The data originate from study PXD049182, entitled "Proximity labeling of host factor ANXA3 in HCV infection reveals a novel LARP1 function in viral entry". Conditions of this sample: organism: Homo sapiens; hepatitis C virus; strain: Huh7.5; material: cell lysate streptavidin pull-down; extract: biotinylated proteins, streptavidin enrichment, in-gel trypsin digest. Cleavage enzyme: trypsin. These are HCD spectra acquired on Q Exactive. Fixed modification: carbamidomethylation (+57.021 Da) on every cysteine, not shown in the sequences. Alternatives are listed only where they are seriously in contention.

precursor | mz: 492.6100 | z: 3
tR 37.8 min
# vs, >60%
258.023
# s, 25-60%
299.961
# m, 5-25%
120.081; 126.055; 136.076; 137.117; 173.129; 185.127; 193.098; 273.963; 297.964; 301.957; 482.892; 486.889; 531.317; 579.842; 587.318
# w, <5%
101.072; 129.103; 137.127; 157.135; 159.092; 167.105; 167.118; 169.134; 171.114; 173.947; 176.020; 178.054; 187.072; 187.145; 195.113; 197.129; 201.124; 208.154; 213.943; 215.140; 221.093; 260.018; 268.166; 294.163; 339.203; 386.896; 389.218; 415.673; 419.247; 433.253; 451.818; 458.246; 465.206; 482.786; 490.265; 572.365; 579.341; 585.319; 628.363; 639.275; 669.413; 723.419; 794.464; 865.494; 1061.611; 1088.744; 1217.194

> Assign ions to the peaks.
185.13 is y1; 389.22 is y3; 195.11 is y3++; 490.27 is y4; 587.32 is y5; 294.16 is y5++; 723.42 is y6; 794.46 is y7; 865.49 is y8; 433.25 is y8++; 482.79 is y9++; 1061.61 is y10; 531.32 is y10++; 579.84 is y11++; 386.90 is y11+++; 628.36 is y12++; 419.25 is y12+++; 221.09 is b2; 167.12 is y1-H2O; 193.10 is a2; 268.17 is int(PVA); 339.20 is int(PVAA); 572.37 is int(PPVAAK(+8.01)); 120.08 is imm. F; 136.08 is imm. Y

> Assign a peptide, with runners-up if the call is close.
GYPPPVAAK(+8.01)PTFGR(+10.01) (confidence 0.99)